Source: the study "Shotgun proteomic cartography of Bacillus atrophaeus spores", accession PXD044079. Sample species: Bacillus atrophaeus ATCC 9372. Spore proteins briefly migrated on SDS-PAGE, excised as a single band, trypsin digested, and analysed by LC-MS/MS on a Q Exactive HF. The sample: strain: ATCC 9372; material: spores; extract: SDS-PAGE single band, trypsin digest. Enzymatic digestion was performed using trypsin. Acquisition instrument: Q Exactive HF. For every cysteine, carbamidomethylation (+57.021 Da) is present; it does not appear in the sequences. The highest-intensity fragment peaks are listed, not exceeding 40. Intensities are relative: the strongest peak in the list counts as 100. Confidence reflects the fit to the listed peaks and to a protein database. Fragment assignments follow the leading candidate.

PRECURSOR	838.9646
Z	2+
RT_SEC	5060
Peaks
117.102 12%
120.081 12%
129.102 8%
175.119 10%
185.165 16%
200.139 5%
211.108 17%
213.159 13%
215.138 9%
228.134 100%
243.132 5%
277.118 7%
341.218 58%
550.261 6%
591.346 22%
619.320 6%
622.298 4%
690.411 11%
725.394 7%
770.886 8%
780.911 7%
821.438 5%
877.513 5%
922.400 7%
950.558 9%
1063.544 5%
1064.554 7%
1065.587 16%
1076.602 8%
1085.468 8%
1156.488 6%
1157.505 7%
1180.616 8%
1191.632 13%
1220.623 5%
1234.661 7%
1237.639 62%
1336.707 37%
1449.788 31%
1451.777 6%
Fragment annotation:
- y5, 591.346
- y6, 690.411
- y8, 950.558
- y9, 1065.587
- y10, 1180.616
- y11, 1237.639
- y11++, 619.320
- y12, 1336.707
- y13, 1449.788
- y13++, 725.394
- b2, 228.134
- b3, 341.218
- y1-H2O, 129.102
- y11-NH3, 1220.623
- y14-NH3++, 780.911
- b2-NH3, 211.108
- a2, 200.139
- int LV-CO, 185.165
- int LV, 213.159
- imm F, 120.081
Peptide: VQLVGDDLFVTNTKK, confident
PTMs: none
Mass error: +0.1 ppm
Bond coverage: 8 of 14
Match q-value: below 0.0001
From protein: Enolase (eno, A0ABN3ZFQ3)
Measured neutral mass: 1675.915 Da